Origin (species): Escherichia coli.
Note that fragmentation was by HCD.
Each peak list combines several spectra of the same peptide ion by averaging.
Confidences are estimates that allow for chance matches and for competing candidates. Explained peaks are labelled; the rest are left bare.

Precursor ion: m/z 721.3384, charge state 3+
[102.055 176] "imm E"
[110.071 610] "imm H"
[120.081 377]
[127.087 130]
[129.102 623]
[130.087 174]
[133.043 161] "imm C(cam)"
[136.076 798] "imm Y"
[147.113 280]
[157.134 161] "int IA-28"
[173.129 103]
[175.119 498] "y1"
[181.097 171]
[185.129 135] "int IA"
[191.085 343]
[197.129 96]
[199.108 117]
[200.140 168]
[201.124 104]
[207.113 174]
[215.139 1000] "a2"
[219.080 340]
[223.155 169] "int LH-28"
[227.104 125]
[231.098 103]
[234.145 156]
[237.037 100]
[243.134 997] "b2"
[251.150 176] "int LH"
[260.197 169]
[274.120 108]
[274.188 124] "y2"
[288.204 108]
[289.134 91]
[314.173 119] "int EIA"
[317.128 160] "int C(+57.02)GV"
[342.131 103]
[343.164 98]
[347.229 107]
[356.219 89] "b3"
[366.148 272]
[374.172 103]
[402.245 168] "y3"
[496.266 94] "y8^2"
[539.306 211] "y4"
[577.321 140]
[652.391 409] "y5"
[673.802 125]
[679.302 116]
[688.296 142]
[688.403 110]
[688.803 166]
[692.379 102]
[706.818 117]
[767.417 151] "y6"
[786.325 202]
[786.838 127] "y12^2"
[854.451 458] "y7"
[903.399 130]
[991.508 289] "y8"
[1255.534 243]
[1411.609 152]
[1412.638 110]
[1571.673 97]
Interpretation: IEIAYC(+57.02)GVC(+162.05)HSDLHQVR
Certainty: leaning
Could also be: IEIAYC(+57.02)GVC(+162.05)HSDIHQVR, doubtful